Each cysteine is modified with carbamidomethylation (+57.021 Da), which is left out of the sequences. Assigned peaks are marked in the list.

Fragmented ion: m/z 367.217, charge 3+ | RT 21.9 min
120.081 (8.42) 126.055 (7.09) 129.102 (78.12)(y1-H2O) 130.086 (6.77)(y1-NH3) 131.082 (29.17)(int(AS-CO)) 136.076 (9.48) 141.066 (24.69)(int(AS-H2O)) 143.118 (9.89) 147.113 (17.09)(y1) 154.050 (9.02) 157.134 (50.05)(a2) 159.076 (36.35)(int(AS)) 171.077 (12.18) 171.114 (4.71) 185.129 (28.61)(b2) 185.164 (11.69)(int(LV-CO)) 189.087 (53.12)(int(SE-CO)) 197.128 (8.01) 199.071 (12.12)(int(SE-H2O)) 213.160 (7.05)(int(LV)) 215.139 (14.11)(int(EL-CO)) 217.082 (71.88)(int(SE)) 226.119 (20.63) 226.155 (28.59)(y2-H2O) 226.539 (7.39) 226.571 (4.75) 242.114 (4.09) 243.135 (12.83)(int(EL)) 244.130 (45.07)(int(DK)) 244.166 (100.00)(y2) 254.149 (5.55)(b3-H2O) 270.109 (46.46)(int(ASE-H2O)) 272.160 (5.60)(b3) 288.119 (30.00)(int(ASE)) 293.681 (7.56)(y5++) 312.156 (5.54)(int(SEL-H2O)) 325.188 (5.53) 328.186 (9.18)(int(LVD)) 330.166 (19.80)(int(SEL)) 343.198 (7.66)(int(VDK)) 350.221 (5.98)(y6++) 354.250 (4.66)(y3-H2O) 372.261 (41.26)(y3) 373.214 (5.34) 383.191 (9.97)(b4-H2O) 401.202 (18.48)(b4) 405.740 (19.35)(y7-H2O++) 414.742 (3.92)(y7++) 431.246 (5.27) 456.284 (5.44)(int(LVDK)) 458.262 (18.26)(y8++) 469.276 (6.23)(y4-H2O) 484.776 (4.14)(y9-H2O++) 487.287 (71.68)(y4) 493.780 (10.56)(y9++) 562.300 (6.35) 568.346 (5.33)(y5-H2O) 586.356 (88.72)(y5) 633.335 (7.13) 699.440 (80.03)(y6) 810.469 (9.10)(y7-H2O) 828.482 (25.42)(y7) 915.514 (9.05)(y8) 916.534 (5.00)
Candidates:
1) IASELVDKPK [99%]
Mods: none
Elemental formula: C49H86N12O16
Calculated mass: 1098.6285 Da
Cleavages seen: 9 of 9
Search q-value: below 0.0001
Source protein: Dipeptidase, putative (Ferpe_1227, H9UCS2)
Measured neutral mass: 1098.629 Da
Stretches of unproven order: none

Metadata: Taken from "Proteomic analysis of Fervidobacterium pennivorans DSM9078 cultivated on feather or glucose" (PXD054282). Source species: Fervidobacterium pennivorans DSM 9078. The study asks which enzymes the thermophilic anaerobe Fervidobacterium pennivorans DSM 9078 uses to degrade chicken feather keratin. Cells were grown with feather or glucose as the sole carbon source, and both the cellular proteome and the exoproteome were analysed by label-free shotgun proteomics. Sample conditions: strain: DSM 9078; genome: CP003260. Enzyme: trypsin. Instrument: Orbitrap Exploris 480.